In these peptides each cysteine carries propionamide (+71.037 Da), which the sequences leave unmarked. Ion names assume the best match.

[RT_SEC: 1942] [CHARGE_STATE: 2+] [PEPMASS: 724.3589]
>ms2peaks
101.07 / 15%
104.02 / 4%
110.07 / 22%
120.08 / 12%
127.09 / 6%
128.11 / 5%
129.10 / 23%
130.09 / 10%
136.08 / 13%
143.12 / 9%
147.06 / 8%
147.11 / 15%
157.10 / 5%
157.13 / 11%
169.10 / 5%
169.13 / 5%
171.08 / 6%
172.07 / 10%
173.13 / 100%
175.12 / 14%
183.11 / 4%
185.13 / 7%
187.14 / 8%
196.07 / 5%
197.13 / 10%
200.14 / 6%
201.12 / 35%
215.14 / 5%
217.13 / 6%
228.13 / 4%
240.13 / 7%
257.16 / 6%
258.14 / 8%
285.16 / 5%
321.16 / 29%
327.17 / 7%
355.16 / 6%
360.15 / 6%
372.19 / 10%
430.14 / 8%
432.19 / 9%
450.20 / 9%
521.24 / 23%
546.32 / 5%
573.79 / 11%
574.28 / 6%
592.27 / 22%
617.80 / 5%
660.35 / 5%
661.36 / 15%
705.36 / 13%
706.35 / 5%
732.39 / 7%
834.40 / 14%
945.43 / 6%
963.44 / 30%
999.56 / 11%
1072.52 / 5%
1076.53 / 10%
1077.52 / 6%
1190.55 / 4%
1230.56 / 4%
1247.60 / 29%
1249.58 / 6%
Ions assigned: y1 (147.11), y2 (321.16), y3 (450.20), y4 (521.24), y5 (592.27), y6 (705.36), y7 (834.40), y8 (963.44), y9 (1076.53), y11 (1247.60), b2 (201.12), b3 (258.14), b4 (372.19), y1-H2O (129.10), y1-NH3 (130.09), y3-H2O (432.19), y8-H2O (945.43), y11-NH3 (1230.56), b2-H2O (183.11), b3-H2O (240.13), b4-NH3 (355.16), a2 (173.13), internal VG (157.10), internal LA-CO (157.13), internal GN (172.07), internal LA (185.13), internal NI-CO (200.14), internal NI (228.13), internal GNI (285.16)
Suggested sequence: TVGNIEELAAECK
Match confidence: very strong
Lower-ranked matches: none found
Modified residues: only the fixed ones
Precursor mass error: +0.6 ppm
Cleavages seen: 11 of 12
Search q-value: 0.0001
Protein match: Dehydrogenase/reductase SDR family member 11 (DHRS11, Q6UWP2)
Location: 44-56
Neutral mass: 1446.703 Da
Order taken from the database: T1-V2

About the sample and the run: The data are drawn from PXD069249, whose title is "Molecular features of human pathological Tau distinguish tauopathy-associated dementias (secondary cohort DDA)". Taxonomy: Homo sapiens. Experimental condition: material: brain tissue, Brodmann area 39; extract: sarkosyl-insoluble fraction; clinical group: progressive supranuclear palsy. Protein cleavage by trypsin. How were the spectra acquired? On Q Exactive HF, using HCD.